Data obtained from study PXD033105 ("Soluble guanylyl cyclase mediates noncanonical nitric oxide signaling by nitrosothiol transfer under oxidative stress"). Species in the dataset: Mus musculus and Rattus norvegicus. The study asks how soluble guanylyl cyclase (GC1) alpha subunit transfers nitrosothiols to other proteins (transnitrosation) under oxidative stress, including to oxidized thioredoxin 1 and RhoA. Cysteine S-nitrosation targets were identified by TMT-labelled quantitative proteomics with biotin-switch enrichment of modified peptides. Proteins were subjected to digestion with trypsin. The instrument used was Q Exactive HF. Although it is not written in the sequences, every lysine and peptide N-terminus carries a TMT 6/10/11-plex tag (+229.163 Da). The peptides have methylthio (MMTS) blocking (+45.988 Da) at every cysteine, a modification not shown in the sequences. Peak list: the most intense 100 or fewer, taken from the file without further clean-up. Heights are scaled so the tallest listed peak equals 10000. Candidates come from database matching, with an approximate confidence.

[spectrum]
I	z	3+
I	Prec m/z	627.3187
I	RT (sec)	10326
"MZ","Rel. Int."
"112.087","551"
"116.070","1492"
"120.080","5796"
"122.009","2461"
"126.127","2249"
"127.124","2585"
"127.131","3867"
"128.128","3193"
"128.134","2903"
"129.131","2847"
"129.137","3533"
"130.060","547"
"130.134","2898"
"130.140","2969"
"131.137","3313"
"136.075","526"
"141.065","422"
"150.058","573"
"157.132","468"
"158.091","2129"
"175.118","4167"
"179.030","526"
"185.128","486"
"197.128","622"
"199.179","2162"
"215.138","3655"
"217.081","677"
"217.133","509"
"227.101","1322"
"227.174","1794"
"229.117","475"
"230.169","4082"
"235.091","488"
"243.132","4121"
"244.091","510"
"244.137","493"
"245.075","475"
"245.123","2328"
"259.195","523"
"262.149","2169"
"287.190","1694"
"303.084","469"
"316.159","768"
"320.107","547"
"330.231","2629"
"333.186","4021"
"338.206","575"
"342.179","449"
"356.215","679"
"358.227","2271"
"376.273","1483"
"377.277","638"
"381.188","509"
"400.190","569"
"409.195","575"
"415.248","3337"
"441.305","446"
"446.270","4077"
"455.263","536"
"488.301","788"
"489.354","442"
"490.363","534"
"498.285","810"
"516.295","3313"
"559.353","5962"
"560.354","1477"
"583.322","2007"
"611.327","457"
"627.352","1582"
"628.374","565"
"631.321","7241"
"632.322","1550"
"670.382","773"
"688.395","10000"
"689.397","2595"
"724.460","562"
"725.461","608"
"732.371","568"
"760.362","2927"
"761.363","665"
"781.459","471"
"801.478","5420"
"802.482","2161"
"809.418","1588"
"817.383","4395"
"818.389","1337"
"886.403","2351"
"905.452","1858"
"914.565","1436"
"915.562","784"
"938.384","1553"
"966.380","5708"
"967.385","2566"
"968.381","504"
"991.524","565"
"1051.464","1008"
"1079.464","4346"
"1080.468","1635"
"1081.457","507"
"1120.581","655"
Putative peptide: GAGTDEGCLIEILASR, almost certain
PTMs: only the fixed ones | Matched intensity: 81% | Precursor neutral mass: 1878.934 Da | Residues whose order the peaks leave open: none
Fragment matches:
112.087 → imm(R-NH3)
126.127 → reporter
127.124 → reporter
127.131 → reporter
128.128 → reporter
128.134 → reporter
129.131 → reporter
129.137 → reporter
130.134 → reporter
130.140 → reporter
131.137 → reporter
157.132 → internal LA-CO
158.091 → y1-NH3+
175.118 → y1+
185.128 → internal LA
199.179 → internal LI-CO
215.138 → internal IE-CO
217.081 → internal TD
227.174 → internal LI
230.169 → cleaved tag
243.132 → internal IE
244.137 → y2-H2O+
245.075 → internal DE
245.123 → y2-NH3+
259.195 → a1+
262.149 → y2+
287.190 → b1+
316.159 → y3-NH3+
320.107 → internal GCL
330.231 → a2+
333.186 → y3+
338.206 → internal LIE-H2O
356.215 → internal LIE
358.227 → b2+
415.248 → b3+
446.270 → y4+
488.301 → a4+
498.285 → b4-H2O+
516.295 → b4+
559.353 → y5+
560.354 → y5+ M+1
631.321 → b5+
632.322 → b5+ M+1
670.382 → y6-H2O+
688.395 → y6+
689.397 → y6+ M+1
732.371 → a6+
760.362 → b6+
761.363 → b6+ M+1
801.478 → y7+
802.482 → y7+ M+1
817.383 → b7+
818.389 → b7+ M+1
914.565 → y8+
915.562 → y8+ M+1
938.384 → a8+
966.380 → b8+
967.385 → b8+ M+1
968.381 → b8+ M+2
1051.464 → a9+
1079.464 → b9+
1080.468 → b9+ M+1
1120.581 → y10+